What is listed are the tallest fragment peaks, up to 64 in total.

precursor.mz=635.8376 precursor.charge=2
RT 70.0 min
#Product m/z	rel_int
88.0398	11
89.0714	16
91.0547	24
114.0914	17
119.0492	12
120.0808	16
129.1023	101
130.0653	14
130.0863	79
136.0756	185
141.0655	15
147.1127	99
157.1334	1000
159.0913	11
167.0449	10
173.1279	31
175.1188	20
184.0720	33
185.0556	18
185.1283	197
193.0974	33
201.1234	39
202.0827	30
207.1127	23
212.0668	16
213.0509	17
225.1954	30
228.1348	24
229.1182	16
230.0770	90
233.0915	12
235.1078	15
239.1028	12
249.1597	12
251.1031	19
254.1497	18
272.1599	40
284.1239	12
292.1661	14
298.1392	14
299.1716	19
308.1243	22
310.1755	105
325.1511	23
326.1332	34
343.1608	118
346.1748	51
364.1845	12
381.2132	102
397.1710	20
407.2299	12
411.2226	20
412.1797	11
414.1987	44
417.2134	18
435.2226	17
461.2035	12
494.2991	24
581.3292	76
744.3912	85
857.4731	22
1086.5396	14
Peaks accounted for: imm(D) 88.0398, y1-H2O 129.1023, y1-NH3 130.0863, imm(Y) 136.0756, y1 147.1127, a2 157.1334, internal SI-CO 173.1279, b2 185.1283, internal SI 201.1234, internal ND-CO 202.0827, internal AY-CO 207.1127, internal IN 228.1348, internal DL 229.1182, internal ND 230.0770, internal YS-H2O 233.0915, internal AY 235.1078, internal YS 251.1031, internal SIA-H2O 254.1497, internal SIA 272.1599, y2-H2O 292.1661, b3 299.1716, y2 310.1755, internal IND 343.1608, y3-NH3 364.1845, y3 381.2132, b4-NH3 397.1710, b4 414.1987, internal YSIA 435.2226, y4 494.2991, y5 581.3292, y6 744.3912, y7 857.4731, y9 1086.5396
Leading candidate: AINDLYSIAYK
Confidence in the match: secure, 99%
Modified residues: none
Molecular formula: C59H91N13O18
Precursor error: +0.1 ppm
Share of listed intensity explained: 83%
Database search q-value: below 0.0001
Source protein: Cell wall-associated protease (wprA, A0A0B6AKP5)
Protein positions: 277-287
Residues the ladder does not order: A1-I2

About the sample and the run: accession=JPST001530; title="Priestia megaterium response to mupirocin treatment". Organism of origin: Priestia megaterium NBRC 15308 = ATCC 14581. Sample details: strain: NBRC 15308 (ATCC 14581). The protease here was trypsin. MS instrument: Q Exactive.